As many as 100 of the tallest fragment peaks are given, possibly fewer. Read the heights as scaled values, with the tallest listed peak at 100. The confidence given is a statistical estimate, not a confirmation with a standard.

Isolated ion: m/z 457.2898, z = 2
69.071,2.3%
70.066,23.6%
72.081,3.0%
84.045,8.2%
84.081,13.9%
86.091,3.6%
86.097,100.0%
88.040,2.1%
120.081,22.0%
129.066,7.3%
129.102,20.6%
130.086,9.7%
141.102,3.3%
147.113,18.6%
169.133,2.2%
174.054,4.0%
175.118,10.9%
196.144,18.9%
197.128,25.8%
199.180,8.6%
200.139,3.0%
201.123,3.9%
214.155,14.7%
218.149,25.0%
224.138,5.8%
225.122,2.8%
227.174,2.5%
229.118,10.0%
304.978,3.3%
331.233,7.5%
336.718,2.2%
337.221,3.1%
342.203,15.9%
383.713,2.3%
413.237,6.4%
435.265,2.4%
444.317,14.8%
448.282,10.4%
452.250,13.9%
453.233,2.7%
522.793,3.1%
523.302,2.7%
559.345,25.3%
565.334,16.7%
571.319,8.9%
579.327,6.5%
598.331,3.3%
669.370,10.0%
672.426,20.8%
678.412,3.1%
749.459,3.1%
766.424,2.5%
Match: QIIDLLAK (high, 99%)
Mods: none
Elemental formula: C42H76N10O12
Precursor error: +0.7 ppm
Bond coverage: 6 of 7
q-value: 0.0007
Taxon: Dreissena polymorpha
Stretches of unproven order: Q1-I2
Marked peaks:
imm. Q-NH3	84.045
imm. K-NH3	84.081
imm. L/I	86.097
imm. D	88.040
y1-H2O	129.102
y1-NH3	130.086
y1	147.113
int II-CO	199.180
y2-H2O	200.139
y2-NH3	201.123
a2	214.155
y2	218.149
b2-H2O	224.138
b2-NH3	225.122
int II	227.174
int ID	229.118
y3	331.233
y6^2+	336.718
b3-H2O	337.221
int IID	342.203
int DLLA	413.237
y4	444.317
prec-H2O^2+	448.282
b4-H2O	452.250
b4-NH3	453.233
y5	559.345
b5-H2O	565.334
y6	672.426
b6-H2O	678.412
b7-H2O	749.459

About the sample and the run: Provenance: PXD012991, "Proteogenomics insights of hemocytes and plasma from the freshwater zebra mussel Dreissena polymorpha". Sample origin: Dreissena polymorpha. The digestion used trypsin. Recorded on Q Exactive.